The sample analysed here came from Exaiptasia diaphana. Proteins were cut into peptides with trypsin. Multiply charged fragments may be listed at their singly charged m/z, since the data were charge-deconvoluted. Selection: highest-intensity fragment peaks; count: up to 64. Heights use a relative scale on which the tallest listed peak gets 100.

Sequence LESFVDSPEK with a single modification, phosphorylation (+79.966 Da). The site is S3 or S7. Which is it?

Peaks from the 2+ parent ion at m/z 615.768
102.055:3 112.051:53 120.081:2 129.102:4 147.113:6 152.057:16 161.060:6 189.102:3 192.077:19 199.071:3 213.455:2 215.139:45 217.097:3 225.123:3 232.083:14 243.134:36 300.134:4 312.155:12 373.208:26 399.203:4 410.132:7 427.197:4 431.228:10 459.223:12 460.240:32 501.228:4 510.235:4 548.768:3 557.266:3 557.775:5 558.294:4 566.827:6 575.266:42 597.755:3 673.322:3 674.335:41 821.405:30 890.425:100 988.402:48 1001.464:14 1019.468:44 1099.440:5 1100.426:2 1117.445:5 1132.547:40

The position is S3, as in LES[Phospho]FVDSPEK. The observation of y4 at 460.240, y5 at 575.266 and y6 at 674.335 is consistent with S3 and inconsistent with S7.

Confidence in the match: 99%
Labelled peaks: Imm-E (102.055); Imm-F (120.081); y1-H2O (129.102); y1 (147.113); a2 (215.139); b2-H2O (225.123); b2 (243.134); b3-H3PO4 (312.155); y3 (373.208); b3 (410.132); b4-H3PO4 (459.223); y4 (460.240); y9-H3PO4^2+ (510.235); b5-H3PO4 (558.294); y5 (575.266); b6-H3PO4 (673.322); y6 (674.335); y7 (821.405); y8-H3PO4 (890.425); y8 (988.402); y9-H3PO4 (1019.468); y9-H2O (1099.440); y9-NH3 (1100.426); y9 (1117.445)